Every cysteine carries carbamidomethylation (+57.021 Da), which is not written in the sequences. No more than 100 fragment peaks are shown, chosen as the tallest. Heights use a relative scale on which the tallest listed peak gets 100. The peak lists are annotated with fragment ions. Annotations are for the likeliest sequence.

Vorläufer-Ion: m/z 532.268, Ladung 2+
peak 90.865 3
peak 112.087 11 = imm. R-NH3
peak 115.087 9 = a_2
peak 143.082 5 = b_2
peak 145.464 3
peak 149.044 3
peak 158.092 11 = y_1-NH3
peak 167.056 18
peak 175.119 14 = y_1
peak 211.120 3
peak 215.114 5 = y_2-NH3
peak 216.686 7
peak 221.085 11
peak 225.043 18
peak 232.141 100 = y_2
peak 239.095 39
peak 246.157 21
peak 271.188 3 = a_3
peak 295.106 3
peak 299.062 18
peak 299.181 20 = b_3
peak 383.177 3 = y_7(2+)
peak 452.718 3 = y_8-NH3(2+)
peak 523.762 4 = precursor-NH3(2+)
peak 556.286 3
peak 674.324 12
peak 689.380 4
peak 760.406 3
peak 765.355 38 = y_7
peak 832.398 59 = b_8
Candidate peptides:
  AARPASYDGR | very likely, 90%
Modified residues: none
Formula: C44H70N16O15
Calculated monoisotopic mass: 1062.5207 Da
Backbone bonds with an ion: 4 of 9
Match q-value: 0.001
Protein: Transport protein of outer membrane lipoproteins (ABC superfamily, atp_bind) (Partial match) (FRAAL2864, Q0RLU6)
Taxon: Frankia alni
Stretches of unproven order: P4-D8

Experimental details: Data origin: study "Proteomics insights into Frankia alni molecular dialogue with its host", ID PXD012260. The sample was obtained from Frankia alni ACN14a. Sample conditions: strain: ACN14a. Proteolytic enzyme: trypsin. Instrument used: Q Exactive.